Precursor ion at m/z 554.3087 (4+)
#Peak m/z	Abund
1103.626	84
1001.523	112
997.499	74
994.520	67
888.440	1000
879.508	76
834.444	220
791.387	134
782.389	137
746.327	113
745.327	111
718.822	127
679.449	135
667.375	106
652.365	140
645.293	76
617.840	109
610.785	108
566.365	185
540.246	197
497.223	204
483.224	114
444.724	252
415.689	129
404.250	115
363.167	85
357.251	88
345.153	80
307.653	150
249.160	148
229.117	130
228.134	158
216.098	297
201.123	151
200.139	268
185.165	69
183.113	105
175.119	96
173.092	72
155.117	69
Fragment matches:
200.139,a2
228.134,b2
345.153,int FSQ-H2O
363.167,int FSQ
404.250,y3
444.724,y8^2
566.365,b5
679.449,b6
791.387,y7
888.440,y8
1001.523,y9
Potential peptides:
1. NIKPLLTAFSQLPGSENEKK (90%)
Mods: none
Formula: C99H164N26O31
Theoretical neutral mass: 2213.2056 Da
Mass error: +0.1 ppm
Matched intensity: 41%
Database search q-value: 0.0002
Species: Mus musculus
Neutral mass: 2213.206 Da

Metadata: The specimen is from Mus musculus. Protease for the digest: trypsin. The instrument was Q Exactive HF-X, and the fragmentation method was HCD.